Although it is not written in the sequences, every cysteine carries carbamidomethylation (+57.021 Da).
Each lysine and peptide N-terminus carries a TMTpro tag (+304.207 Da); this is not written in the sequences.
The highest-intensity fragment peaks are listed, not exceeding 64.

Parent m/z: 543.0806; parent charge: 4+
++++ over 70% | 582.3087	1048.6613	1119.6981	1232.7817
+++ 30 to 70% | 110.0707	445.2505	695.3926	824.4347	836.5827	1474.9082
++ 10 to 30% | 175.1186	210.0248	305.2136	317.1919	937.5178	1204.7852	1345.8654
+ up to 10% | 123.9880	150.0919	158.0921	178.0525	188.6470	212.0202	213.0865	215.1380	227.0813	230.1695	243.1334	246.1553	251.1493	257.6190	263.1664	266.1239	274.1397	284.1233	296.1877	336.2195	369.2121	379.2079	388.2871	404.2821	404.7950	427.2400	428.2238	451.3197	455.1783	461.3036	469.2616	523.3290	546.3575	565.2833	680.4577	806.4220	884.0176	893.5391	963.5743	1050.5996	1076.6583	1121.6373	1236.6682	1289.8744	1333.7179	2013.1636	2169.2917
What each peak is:
175.1186  y1 +R
246.1553  y2 +A
317.1919  y3 +A
445.2505  y4 +Q
582.3087  y5 +H
695.3926  y6 +I
824.4347  y7 +E
937.5178  y8 +I
469.2616  y8++
1050.5996  y9 +I
1121.6373  y10 +A
1236.6682  y11 +D
1333.7179  y12 +P
404.2821  b1 +V
836.5827  b2 +K
1048.6613  b4 +PD
1119.6981  b5 +A
1232.7817  b6 +I
1345.8654  b7 +I
1474.9082  b8 +E
158.0921  y1-NH3
427.2400  y4-H2O
428.2238  y4-NH3
565.2833  y5-NH3
806.4220  y7-H2O
1204.7852  a6
2169.2917  prec
213.0865  PD internal
215.1380  IE-CO internal
243.1334  IE internal
251.1493  IH internal
266.1239  HQ internal
284.1233  PDA internal
379.2079  IHQ internal
110.0707  immonium H
305.2136  whole tag
Top hit: VKPDAIIEIHQAAR (99%)
Mods: only the fixed ones | Chemical formula: C85[13C]14H167N23[15N]4O26 | Monoisotopic mass: 2168.2927 Da | Precursor mass error: +0.3 ppm | Bond coverage: 13 of 13 | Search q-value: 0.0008 | Measured neutral mass: 2168.293 Da | Stretches of unproven order: none

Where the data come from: Proteins were cut into peptides with trypsin. Data were collected on Orbitrap Exploris 480. Peaks come from MaxQuant's processed lists, in which most multiply charged fragments are given as 1+.